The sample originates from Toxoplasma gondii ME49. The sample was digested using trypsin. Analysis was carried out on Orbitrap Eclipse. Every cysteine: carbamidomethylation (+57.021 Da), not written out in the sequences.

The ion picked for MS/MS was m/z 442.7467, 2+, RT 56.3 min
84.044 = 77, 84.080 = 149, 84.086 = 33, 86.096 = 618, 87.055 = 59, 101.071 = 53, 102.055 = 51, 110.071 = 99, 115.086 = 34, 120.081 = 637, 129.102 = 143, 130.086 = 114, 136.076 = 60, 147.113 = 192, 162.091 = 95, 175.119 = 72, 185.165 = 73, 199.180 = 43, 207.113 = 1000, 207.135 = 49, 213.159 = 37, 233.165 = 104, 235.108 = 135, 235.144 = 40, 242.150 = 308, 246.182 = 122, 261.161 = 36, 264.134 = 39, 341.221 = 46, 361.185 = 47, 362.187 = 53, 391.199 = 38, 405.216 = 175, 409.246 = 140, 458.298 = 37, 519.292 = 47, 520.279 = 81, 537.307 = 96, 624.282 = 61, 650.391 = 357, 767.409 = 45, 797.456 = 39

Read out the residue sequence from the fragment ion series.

The precursor's neutral mass is 883.479 Da, given m/z 442.7467 and charge 2+.

Here is the y series, read from the C-terminus and starting from water plus a proton (19.018):
y1 147.113: +128.095 = K
y2 246.182: +99.069 = V
y3 409.246: +163.064 = Y
y4 537.307: +128.061 = Q
y5 650.391: +113.084 = L/I
y6 797.456: +147.065 = F
MH+ exceeds the last y ion by 87.03, corresponding to S

The peptide in the match is SFLQYVK, at 883.480 Da by calculation. The mass differences alone cannot distinguish L from I.

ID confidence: 0.99
Labelled peaks: Imm-Q-NH3 = 84.04 | Imm-K-NH3 = 84.08 | Imm-L/I = 86.10 | Imm-Q = 101.07 | Imm-F = 120.08 | y1-H2O = 129.10 | y1-NH3 = 130.09 | Imm-Y = 136.08 | y1 = 147.11 | a2 = 207.11 | internal-FL-CO = 233.17 | b2 = 235.11 | internal-LQ = 242.15 | y2 = 246.18 | internal-FL = 261.16 | internal-QYV = 391.20 | internal-LQY = 405.22 | y3 = 409.25 | y4-H2O = 519.29 | y4-NH3 = 520.28 | y4 = 537.31 | y5 = 650.39 | y6 = 797.46